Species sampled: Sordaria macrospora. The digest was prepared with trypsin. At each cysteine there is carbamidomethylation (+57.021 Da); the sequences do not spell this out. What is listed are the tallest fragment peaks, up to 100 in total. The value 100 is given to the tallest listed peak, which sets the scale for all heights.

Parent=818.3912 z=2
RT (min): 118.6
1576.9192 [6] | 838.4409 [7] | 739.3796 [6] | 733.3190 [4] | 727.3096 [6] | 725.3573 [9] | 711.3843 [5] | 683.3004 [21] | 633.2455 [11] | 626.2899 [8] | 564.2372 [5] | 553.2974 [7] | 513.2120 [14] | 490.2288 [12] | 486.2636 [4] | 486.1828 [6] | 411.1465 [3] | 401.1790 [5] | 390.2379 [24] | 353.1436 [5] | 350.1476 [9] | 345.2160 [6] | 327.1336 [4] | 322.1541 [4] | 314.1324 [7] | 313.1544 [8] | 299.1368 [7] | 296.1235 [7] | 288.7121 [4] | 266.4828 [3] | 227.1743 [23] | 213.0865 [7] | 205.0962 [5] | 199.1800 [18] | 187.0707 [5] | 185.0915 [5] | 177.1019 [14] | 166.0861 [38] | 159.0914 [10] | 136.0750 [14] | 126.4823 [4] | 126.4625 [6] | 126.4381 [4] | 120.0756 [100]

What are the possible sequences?
LIYYWVDPDTGFF
Assignment confidence: firm

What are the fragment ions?
136.0750 imm(Y) | 159.0914 imm(W) | 166.0861 y1+ | 199.1800 a2+ | 227.1743 b2+ | 296.1235 int(PDT-H2O) | 313.1544 y2+ | 314.1324 int(PDT) | 390.2379 b3+ | 401.1790 int(WVD) | 513.2120 int(YYW) | 553.2974 b4+ | 683.3004 y6+ | 711.3843 a5+ | 739.3796 b5+ | 838.4409 b6+

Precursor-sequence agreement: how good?
The m/z calculates to 818.3901, so the error is +1.3 ppm.

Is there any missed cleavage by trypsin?
Missed sites: 0.